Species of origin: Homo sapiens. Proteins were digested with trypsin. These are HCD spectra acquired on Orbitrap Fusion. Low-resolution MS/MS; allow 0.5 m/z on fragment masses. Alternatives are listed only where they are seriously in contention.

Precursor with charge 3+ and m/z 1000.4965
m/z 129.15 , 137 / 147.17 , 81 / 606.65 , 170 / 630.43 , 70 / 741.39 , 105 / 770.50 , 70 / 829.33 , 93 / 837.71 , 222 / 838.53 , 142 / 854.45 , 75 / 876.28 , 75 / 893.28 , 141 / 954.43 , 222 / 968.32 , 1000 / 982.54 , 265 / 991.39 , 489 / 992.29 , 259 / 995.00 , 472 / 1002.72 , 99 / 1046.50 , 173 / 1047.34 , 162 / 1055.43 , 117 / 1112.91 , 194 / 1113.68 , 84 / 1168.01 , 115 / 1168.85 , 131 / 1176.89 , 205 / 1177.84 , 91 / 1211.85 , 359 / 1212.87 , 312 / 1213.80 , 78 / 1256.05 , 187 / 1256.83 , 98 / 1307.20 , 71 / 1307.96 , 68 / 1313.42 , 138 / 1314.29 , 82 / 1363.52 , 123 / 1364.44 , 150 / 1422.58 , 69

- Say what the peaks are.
  147.17	y1 +K
1211.85	y10
606.65	y10^2+
893.28	y15^2+
991.39	y17^2+ +PV
1055.43	y18^2+ +Q
1176.89	y20^2+ +QD
1256.05	y22^2+ +SA
837.71	y22^3+
1313.42	y23^2+ +D
876.28	y23^3+
129.15	y1-H2O
741.39	y6-NH3
630.43	b7-H2O
829.33	y14^2+ or b16-H2O^2+
982.54	y17-NH3^2+ or y17-H2O^2+
1112.91	y19^2+ or b21-H2O^2+
1168.01	y20-H2O^2+ or y20-NH3^2+
1363.52	b25^2+ or y24^2+
1212.87	y10 13C

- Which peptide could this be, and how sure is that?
  GSETDSAQDQPVKMNSLPAERIQEIQK (near certain, 99%)